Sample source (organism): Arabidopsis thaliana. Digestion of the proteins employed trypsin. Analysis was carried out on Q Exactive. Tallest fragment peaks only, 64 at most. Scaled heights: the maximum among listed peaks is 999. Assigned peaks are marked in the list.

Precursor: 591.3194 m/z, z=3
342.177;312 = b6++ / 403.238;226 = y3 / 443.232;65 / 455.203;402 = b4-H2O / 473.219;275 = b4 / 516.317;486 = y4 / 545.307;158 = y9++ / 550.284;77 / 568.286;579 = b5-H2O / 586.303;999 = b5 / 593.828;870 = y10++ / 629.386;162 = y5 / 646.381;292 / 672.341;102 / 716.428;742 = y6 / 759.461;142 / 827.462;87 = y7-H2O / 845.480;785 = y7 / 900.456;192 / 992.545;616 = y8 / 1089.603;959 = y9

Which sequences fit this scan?
HSFTIPPFESLIEVR
P(correct): 99%

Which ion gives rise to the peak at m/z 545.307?
m/z 545.307 represents y9++, namely the last 9 residues (PFESLIEVR), charge 2+.

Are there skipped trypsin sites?
No.